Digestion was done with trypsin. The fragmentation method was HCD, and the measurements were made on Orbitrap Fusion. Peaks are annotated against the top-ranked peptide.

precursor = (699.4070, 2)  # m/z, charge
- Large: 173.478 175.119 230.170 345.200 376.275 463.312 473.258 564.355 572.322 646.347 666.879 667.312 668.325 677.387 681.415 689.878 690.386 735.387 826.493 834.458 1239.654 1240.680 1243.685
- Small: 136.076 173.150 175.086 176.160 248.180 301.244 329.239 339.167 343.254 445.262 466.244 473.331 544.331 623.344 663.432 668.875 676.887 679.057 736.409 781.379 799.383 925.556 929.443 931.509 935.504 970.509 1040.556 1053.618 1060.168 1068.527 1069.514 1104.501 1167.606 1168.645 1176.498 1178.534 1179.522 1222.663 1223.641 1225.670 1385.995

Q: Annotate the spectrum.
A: 376.275 y1 | 463.312 y2 | 564.355 y3 | 663.432 y4 | 826.493 y5 | 925.556 y6 | 1053.618 y7 | 345.200 b1 | 473.258 b2 | 572.322 b3 | 735.387 b4 | 834.458 b5 | 935.504 b6 | 445.262 a2 | 544.331 a3 | 136.076 imm. Y | 230.170 cleaved tag

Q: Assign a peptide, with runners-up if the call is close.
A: {"[TMT6plex]-DQVYVTSK[TMT6plex]": "confident, 99%"}

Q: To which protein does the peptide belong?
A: NADP-dependent oxidoreductase domain-containing protein (CHLRE_16g692800v5, A8JBH9), residues 68 to 75.